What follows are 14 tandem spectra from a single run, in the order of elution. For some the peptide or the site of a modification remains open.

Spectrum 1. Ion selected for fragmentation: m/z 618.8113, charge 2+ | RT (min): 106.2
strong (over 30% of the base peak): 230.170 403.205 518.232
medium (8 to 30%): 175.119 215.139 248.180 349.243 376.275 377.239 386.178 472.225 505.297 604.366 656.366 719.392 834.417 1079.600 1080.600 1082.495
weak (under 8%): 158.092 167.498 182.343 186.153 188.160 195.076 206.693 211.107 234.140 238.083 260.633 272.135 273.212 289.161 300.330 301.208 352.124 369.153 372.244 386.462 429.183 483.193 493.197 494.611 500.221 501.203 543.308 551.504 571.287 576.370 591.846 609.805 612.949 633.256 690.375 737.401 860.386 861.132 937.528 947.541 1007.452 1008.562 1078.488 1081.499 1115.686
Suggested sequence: [TMT6plex]-FQVDN[Deamidated]NNR
Assignment confidence: confident
Annotation:
y1-NH3 158.092
y1 175.119
whole tag 230.170
y2-NH3 272.135
y2 289.161
a1 349.243
b1 377.239
y3-NH3 386.178
y3 403.205
y4-H2O 500.221
y4-NH3 501.203
b2 505.297
y4 518.232
a3 576.370
b3 604.366
precursor-H2O++ 609.805
y5 633.256
b4 719.392
b5 834.417
y7 860.386

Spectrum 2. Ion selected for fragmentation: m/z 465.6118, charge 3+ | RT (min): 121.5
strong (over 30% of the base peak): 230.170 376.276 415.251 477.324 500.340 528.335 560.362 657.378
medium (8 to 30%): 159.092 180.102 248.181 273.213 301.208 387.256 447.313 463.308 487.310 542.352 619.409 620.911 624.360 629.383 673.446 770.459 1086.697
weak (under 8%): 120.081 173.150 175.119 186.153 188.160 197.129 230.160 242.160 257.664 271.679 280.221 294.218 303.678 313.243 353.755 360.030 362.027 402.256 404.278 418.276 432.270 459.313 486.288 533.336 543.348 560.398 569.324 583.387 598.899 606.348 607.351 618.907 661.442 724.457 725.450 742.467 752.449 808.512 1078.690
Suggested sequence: [TMT6plex]-ANLEIM[Oxidation]TK[TMT6plex] via the M+1 peak
Assignment confidence: confident
Annotation:
y2-H2O++ 230.160
whole tag 230.170
a1 273.213
b1 301.208
y3-H2O++ 303.678
y1 376.276
a2 387.256
b2 415.251
y2-H2O 459.313
y2 477.324
a3 500.340
b3 528.335
y3-CH4SO 560.362
y3-H2O 606.348
y3-H2O 13C 607.351
y3 624.360
a4 629.383
b4 657.378
y4-CH4SO 673.446
a5 742.467
b5-H2O 752.449
b5 770.459

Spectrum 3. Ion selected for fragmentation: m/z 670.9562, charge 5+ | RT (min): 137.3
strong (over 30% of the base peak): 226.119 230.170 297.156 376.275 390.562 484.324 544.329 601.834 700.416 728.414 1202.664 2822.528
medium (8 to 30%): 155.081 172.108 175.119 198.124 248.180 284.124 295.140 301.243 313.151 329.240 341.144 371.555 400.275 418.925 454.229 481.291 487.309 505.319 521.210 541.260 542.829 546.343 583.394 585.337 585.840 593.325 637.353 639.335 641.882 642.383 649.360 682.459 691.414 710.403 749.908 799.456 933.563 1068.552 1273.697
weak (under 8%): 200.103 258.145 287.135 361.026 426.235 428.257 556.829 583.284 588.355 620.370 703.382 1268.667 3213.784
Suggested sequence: [TMT6plex]-VASGPSPGEGISPQSAQAPQAPGDNHVVPVLR via the M+2 peak
Assignment confidence: fairly confident
Annotation:
GP internal 155.081
AQ-CO internal 172.108
y1 175.119
PQ-CO internal 198.124
AQ internal 200.103
PQ internal 226.119
whole tag 230.170
GIS internal 258.145
PGE internal 284.124
QSA internal 287.135
SPQ-H2O internal 295.140
QAP internal 297.156
a1 301.243
SPQ internal 313.151
b1 329.240
PGEG internal 341.144
b2 400.275
ISPQ internal 426.235
PGEGI internal 454.229
y4 484.324
b3 487.309
PGDNH internal 521.210
PGEGIS internal 541.260
b4 544.329
PQSAQA internal 583.284
y5 583.394
y11-NH3++ 593.325
y11++ 601.834
y12++ 637.353
y6 682.459
a6 700.416
b6-H2O 710.403
b6 728.414
y14++ 749.908
y8 933.563
b10 1068.552
y11 1202.664
b12 1268.667
y12 1273.697

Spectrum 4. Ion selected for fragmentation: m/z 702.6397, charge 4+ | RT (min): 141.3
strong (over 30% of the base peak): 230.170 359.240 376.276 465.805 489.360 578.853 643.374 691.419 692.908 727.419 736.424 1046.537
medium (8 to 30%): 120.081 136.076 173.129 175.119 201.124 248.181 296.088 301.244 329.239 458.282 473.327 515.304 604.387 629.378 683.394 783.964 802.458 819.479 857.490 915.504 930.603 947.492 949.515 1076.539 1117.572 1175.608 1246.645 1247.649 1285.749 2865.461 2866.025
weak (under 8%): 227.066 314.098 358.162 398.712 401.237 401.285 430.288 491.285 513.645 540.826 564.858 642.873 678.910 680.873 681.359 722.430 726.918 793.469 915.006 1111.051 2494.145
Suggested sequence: [TMT6plex]-LK[TMT6plex]TEPEEVSIEDSAQSDLK[TMT6plex] via the M+2 peak
Assignment confidence: confident
Annotation:
SI-CO internal 173.129
SI internal 201.124
whole tag 230.170
EEV internal 358.162
y1 376.276
y5-H2O++ 401.237
b3++ 401.285
b4++ 465.805
y2 489.360
b6++ 578.853
y3 604.387
b7++ 643.374
y4 691.419
b8++ 692.908
b9-H2O++ 727.419
b9++ 736.424
b10-H2O++ 783.964
y5-NH3 802.458
y5 819.479
b11++ 857.490
b12++ 915.006
b12++ 13C 915.504
b4 930.603
b13-H2O++ 949.515
b7 1285.749

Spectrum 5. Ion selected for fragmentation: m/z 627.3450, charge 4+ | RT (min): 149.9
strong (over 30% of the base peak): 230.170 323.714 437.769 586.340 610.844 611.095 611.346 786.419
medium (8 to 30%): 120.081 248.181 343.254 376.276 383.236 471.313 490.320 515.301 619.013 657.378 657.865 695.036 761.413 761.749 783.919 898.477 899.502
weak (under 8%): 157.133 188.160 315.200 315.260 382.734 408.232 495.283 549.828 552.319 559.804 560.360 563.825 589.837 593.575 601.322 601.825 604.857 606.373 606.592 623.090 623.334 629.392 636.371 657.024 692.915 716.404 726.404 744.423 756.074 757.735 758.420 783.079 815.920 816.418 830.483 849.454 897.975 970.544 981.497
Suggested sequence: [TMT6plex]-LQDAEIARLM[Oxidation]EDLDRNK[TMT6plex] via the M+2 peak
Assignment confidence: confident
Annotation:
whole tag 230.170
y3-NH3++ 315.200
a1 315.260
y3++ 323.714
b1 343.254
y1 376.276
y5++ 437.769
b2 471.313
y2 490.320
y6++ 495.283
y7++ 559.804
b8++ 563.825
b3 586.340
precursor-CH4SO++++ 610.844
precursor-CH4SO++++ 13C 611.095
precursor-CH4SO++++ 13C2 611.346
y3-NH3 629.392
b4 657.378
y4-NH3 744.423
a5 758.420
b5 786.419
b12++ 815.920
b12++ 13C 816.418
b6 899.502
b7 970.544

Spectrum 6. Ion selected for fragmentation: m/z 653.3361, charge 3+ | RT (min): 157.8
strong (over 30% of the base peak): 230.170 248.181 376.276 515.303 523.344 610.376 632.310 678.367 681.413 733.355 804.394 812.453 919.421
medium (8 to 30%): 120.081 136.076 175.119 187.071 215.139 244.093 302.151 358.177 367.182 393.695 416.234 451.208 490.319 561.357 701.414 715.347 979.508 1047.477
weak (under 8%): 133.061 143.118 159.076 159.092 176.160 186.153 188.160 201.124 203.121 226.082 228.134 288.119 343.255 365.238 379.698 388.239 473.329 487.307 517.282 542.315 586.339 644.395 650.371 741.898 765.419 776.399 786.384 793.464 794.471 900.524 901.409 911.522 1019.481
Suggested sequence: [TMT6plex]-ADTDTADQVMASFK[TMT6plex]
Assignment confidence: confident
Annotation:
F immonium 120.081
AS internal 159.076
AD internal 187.071
QV internal 228.134
whole tag 230.170
DQ internal 244.093
DTA internal 288.119
VMA internal 302.151
y1 376.276
a2 388.239
b2 416.234
b3 517.282
y2 523.344
y3 610.376
b4 632.310
y4 681.413
b5-H2O 715.347
b5 733.355
a6 776.399
b6-H2O 786.384
b6 804.394
y5 812.453
b7-H2O 901.409
y6 911.522
b7 919.421
a8 1019.481
b8 1047.477

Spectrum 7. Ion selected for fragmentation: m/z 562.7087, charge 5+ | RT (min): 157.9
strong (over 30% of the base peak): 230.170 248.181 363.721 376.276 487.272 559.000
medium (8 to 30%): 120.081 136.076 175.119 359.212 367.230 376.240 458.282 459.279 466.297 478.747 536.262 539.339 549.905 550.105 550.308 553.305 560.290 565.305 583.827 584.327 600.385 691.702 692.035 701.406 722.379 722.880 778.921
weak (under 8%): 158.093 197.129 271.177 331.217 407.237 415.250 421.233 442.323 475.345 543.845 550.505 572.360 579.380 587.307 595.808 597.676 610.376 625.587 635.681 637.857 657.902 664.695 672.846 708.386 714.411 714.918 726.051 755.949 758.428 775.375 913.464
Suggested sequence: [TMT6plex]-LVHWC[Carbamidomethyl]HGAPGVIHMLMQAYK[TMT6plex] via the M+3 peak
Assignment confidence: fairly confident
Annotation:
Y immonium 136.076
whole tag 230.170
y1 376.276
b2 442.323
y2 539.339
b7++ 560.290
b13+++ 565.305
b3 579.380
b8++ 595.808
y3 610.376
b10++ 672.846
b11++ 722.379
b11++ 13C 722.880
b12++ 778.921

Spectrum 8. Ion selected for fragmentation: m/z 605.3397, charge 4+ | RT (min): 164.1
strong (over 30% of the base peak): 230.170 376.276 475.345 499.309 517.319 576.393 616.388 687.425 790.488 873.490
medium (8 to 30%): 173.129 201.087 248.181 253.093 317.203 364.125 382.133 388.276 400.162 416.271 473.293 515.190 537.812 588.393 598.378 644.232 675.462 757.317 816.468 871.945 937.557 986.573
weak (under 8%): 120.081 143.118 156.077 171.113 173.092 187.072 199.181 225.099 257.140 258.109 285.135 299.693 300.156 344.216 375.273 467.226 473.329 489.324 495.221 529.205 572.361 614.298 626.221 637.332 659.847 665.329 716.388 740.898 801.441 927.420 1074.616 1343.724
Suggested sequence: [TMT6plex]-SVTVAEGLIEDHFDVTVK[TMT6plex] via the M+1 peak
Assignment confidence: confident
Annotation:
F immonium 120.081
VA-CO internal 143.118
VA internal 171.113
AE-CO internal 173.092
EG internal 187.072
AE internal 201.087
DH-CO internal 225.099
whole tag 230.170
DH internal 253.093
HF-CO internal 257.140
AEG internal 258.109
HF internal 285.135
VAE internal 300.156
b1 317.203
y1 376.276
a2 388.276
DHF internal 400.162
b2 416.271
y2 475.345
a3 489.324
IEDH internal 495.221
b3-H2O 499.309
DHFD internal 515.190
b3 517.319
EDHF internal 529.205
y7++ 537.812
y3 576.393
a4 588.393
b4-H2O 598.378
b4 616.388
y9++ 659.847
y4 675.462
b5 687.425
y10++ 716.388
b12++ 740.898
y5 790.488
y12++ 801.441
b6 816.468
b14++ 871.945
b7 873.490
y6 937.557
b8 986.573
y7 1074.616
b11 1343.724

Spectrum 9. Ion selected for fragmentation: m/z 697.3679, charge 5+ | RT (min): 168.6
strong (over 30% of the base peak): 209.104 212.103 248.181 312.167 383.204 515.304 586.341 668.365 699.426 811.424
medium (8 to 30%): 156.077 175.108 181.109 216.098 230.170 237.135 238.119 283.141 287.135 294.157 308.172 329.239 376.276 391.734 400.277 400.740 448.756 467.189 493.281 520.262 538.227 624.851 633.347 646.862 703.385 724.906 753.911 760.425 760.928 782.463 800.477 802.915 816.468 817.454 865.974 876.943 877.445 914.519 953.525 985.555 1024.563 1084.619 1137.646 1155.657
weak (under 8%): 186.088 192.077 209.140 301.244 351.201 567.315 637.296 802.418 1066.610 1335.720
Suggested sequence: [TMT6plex]-VADALTNAVAHVDDMPNALSALS[Formyl]DLHAHK[TMT6plex]
Assignment confidence: leaning
Lower-ranked matches: [TMT6plex]-VADALTNAVAHVDDMPNALS[Formyl]ALSDLHAHK[TMT6plex] [doubtful]
Positional isomers that this scan does not fully resolve.
Annotation, taking the likeliest candidate:
AH-CO internal 181.109
NA internal 186.088
AH internal 209.104
HV-CO internal 209.140
PN internal 212.103
TN internal 216.098
whole tag 230.170
HV internal 237.135
PNA internal 283.141
TNA internal 287.135
a1 301.244
VAH internal 308.172
b1 329.239
y1 376.276
b2 400.277
HVDD internal 467.189
b3 515.304
b4 586.341
y9++ 624.851
b11++ 646.862
y10++ 668.365
b5 699.426
y11++ 724.906
b13++ 753.911
y12++ 760.425
y12++ 13C 760.928
b6-H2O 782.463
b6 800.477
b14-H2O++ 802.418
b14-NH3++ 802.915
b14++ 811.424
y13++ 817.454
y14++ 865.974
b15++ 876.943
b15++ 13C 877.445
b7 914.519
b8 985.555
b9-H2O 1066.610
b9 1084.619
b10-H2O 1137.646
b10 1155.657
y10 1335.720

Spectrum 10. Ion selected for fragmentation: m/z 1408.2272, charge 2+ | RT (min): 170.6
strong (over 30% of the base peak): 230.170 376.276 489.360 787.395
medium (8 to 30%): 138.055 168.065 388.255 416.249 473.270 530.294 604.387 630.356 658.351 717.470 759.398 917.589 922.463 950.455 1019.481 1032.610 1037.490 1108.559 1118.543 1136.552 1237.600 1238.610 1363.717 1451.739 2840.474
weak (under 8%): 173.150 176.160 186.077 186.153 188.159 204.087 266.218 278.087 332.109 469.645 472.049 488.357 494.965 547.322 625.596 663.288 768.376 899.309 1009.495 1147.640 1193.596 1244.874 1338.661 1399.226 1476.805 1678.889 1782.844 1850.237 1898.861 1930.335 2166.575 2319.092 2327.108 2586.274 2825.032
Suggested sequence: [TMT6plex]-WGGQEYSVTTLSEDDTVLDLK[TMT6plex] via the M+1 peak
Assignment confidence: confident
Annotation:
whole tag 230.170
SED internal 332.109
y1 376.276
a1 388.255
b1 416.249
b2 473.270
y2 489.360
b3 530.294
y3 604.387
a4 630.356
b4 658.351
y4 717.470
a5 759.398
b5 787.395
y6 917.589
a6 922.463
b6 950.455
a7 1009.495
b7-H2O 1019.481
y7 1032.610
b7 1037.490
a8 1108.559
b8-H2O 1118.543
b8 1136.552
y8 1147.640
b9 1237.600
b9 13C 1238.610
b10 1338.661
y10 1363.717
precursor-NH3++ 1399.226
b11 1451.739
y11 1476.805
y13 1678.889
b14 1782.844

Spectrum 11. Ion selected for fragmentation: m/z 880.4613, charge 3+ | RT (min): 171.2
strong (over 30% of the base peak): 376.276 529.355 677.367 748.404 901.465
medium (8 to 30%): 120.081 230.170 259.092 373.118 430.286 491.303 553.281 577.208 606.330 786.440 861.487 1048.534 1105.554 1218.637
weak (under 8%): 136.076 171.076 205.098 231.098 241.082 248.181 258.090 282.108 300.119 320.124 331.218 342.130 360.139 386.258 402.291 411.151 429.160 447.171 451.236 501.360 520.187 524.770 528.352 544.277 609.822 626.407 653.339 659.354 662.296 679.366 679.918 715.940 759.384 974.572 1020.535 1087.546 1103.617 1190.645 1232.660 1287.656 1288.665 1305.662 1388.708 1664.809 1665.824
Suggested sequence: [TMT6plex]-TVVPC[Carbamidomethyl]DFGLSTEEILAADDK[TMT6plex] via the M+1 peak
Assignment confidence: confident
Annotation:
F immonium 120.081
FG internal 205.098
whole tag 230.170
TE internal 231.098
EE-H2O internal 241.082
PC[Carbamidomethyl] internal 258.090
EE internal 259.092
DFG internal 320.124
b1 331.218
TEE-H2O internal 342.130
TEE internal 360.139
PC[Carbamidomethyl]D internal 373.118
y1 376.276
a2 402.291
b2 430.286
STEE internal 447.171
y2 491.303
a3 501.360
PC[Carbamidomethyl]DF internal 520.187
b3 529.355
PC[Carbamidomethyl]DFG internal 577.208
y3 606.330
b4 626.407
y4-H2O 659.354
y4 677.367
y5 748.404
b5 786.440
y6 861.487
b6 901.465
y7 974.572
a7 1020.535
b7 1048.534
b8-H2O 1087.546
y8 1103.617
b8 1105.554
a9 1190.645
b9 1218.637
y9 1232.660
b10-H2O 1287.656
b10-H2O 13C 1288.665
b10 1305.662
b11-H2O 1388.708
b13 1664.809
b13 13C 1665.824

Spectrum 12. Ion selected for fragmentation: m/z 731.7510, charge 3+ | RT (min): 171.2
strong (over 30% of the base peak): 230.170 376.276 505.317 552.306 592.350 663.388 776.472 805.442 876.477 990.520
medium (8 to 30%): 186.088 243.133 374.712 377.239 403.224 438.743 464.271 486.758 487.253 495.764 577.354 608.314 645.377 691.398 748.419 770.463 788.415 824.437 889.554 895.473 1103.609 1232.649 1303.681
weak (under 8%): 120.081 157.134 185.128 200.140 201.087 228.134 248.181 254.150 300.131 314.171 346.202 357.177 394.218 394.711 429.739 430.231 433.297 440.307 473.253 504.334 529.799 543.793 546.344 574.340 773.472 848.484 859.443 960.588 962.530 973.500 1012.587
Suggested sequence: [TMT6plex]-FSLNGGANIEAIIASEK[TMT6plex] via the M+1 peak
Assignment confidence: confident
Annotation:
F immonium 120.081
AI-CO internal 157.134
AI internal 185.128
AN internal 186.088
LN-CO internal 200.140
EA internal 201.087
LN internal 228.134
whole tag 230.170
IE internal 243.133
NGGA internal 300.131
IEA internal 314.171
NIE internal 357.177
y1 376.276
b1 377.239
b2 464.271
y2 505.317
y3-H2O 574.340
b3 577.354
y3 592.350
y4-H2O 645.377
y4 663.388
b4 691.398
b5 748.419
y5 776.472
b6-NH3 788.415
b6 805.442
a7 848.484
b7-NH3 859.443
b7 876.477
y6 889.554
y7 960.588
a8 962.530
b8-NH3 973.500
b8 990.520
b9 1103.609
b10 1232.649
b11 1303.681

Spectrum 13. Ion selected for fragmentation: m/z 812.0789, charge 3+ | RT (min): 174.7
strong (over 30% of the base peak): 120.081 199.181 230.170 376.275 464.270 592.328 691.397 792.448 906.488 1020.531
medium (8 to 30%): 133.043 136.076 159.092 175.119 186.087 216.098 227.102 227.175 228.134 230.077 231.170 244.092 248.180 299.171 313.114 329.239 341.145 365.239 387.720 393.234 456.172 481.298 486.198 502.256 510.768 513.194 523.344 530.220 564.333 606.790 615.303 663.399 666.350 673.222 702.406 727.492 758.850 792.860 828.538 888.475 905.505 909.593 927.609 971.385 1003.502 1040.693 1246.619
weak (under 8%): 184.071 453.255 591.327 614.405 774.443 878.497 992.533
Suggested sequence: [TMT6plex]-YAQVTNNPENDGC[Carbamidomethyl]INAVLLV via the M+1 peak
Assignment confidence: tentative
Lower-ranked matches: [TMT6plex]-YAQVTNNPENDGC[Carbamidomethyl]IN[Deamidated]AVLLV [doubtful]; [TMT6plex]-YAQVTNNPEN[Deamidated]DGC[Carbamidomethyl]INAVLLV [doubtful]
The 1 Da shift has two readings: isotope or deamidation.
Annotation, taking the likeliest candidate:
C(cam) immonium 133.043
Y immonium 136.076
NA internal 186.087
LL-CO internal 199.181
TN internal 216.098
PE internal 227.102
LL internal 227.175
QV internal 228.134
ND internal 230.077
whole tag 230.170
y2 231.170
EN internal 244.092
AQV internal 299.171
NPE internal 341.145
a1 365.239
b1 393.234
PEND internal 456.172
b2 464.270
PENDG internal 513.194
a3 564.333
b3 592.328
a4 663.399
PENDGC[Carbamidomethyl] internal 673.222
b4 691.397
b5 792.448
a6 878.497
b6-H2O 888.475
b6 906.488
a7 992.533
b7-NH3 1003.502
b7 1020.531
b9 1246.619

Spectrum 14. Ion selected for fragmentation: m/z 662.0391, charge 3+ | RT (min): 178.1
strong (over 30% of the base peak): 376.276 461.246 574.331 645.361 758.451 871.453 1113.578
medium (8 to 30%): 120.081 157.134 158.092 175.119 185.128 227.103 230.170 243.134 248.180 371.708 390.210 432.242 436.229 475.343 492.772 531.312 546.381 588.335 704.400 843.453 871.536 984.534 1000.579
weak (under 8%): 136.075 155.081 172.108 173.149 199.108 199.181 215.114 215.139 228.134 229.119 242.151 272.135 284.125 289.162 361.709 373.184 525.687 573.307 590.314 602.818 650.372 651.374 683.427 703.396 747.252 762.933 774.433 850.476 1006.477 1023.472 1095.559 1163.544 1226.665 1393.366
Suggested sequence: [TMT6plex]-W[Oxidation]VGGPEIELIAIATGGR
Assignment confidence: fairly confident
Annotation:
GP internal 155.081
IA-CO internal 157.134
y1-NH3 158.092
y1 175.119
IA internal 185.128
PE-CO internal 199.108
y2-NH3 215.114
EI-CO internal 215.139
PE internal 227.103
whole tag 230.170
EI internal 243.134
y3-NH3 272.135
GPE internal 284.125
y3 289.162
y4-NH3 373.184
y4 390.210
b1 432.242
y5 461.246
b2 531.312
y6 574.331
b3 588.335
b4 645.361
y8 758.451
a6 843.453
b6 871.453
y9 871.536
b7 984.534
y10 1000.579
b8-H2O 1095.559
b8 1113.578
b9 1226.665

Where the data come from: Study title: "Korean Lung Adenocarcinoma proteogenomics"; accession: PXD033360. Species of origin: Homo sapiens. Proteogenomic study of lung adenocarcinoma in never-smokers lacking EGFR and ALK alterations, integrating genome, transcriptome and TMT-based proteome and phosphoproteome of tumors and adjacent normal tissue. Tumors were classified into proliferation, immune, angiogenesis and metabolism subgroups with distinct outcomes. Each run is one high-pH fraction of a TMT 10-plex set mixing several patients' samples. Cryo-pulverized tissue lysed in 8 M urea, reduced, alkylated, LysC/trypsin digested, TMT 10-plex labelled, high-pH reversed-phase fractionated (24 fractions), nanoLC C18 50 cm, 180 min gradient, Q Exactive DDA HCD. The sample: material: lung tissue; clinical group: never-smoker lung adenocarcinoma without EGFR or ALK alteration; extract: tryptic peptides, high-pH reversed-phase fraction, global proteome; fraction: 9. The enzyme used for digestion was trypsin. Fragment spectra were generated by HCD and measured on Q Exactive.